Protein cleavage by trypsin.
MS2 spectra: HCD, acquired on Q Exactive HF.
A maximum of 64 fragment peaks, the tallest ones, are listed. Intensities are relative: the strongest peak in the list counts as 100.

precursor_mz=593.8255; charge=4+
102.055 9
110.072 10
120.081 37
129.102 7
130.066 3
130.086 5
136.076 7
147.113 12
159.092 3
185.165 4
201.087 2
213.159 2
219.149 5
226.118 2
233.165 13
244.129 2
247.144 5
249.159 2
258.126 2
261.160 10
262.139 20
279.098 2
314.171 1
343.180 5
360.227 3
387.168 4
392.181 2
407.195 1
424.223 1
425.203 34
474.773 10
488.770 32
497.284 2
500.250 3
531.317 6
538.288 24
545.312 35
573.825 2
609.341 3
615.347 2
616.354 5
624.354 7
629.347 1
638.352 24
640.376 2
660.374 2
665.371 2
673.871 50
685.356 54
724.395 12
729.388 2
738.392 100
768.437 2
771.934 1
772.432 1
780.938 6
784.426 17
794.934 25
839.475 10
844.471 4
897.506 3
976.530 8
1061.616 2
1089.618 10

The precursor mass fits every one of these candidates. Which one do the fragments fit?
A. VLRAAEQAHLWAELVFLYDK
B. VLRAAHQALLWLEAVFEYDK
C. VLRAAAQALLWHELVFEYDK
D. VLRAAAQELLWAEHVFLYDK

(A)
The b and y ions that match come to 21 for A, 4 for B, 4 for C and 11 for D.

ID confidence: confident, 99%
Matched peaks: 102.055 E immonium; 110.072 H immonium; 120.081 F immonium; 129.102 y1-H2O; 130.086 y1-NH3; 136.076 Y immonium; 147.113 y1; 159.092 W immonium; 185.165 a2; 201.087 internal-AE; 213.159 b2; 219.149 internal-VF-CO; 233.165 internal-FL-CO; 244.129 y2-H2O; 247.144 internal-VF; 258.126 internal-WA; 261.160 internal-FL; 262.139 y2; 279.098 internal-YD; 314.171 internal-AEL; 343.180 y5 2+; 360.227 internal-LVF; 387.168 internal-WAE; 392.181 internal-LYD; 407.195 y3-H2O; 424.223 internal-FLY; 425.203 y3; 488.770 b9 2+; 500.250 internal-LWAE; 538.288 y4; 545.312 b10 2+; 629.347 b11-H2O 2+; 638.352 b11 2+; 640.376 b6; 673.871 b12 2+; 685.356 y5; 729.388 b13-H2O 2+; 738.392 b13 2+; 768.437 b7; 784.426 y6; 794.934 b14 2+; 839.475 b8; 844.471 b15 2+; 897.506 y7; 976.530 b9; 1061.616 a10; 1089.618 b10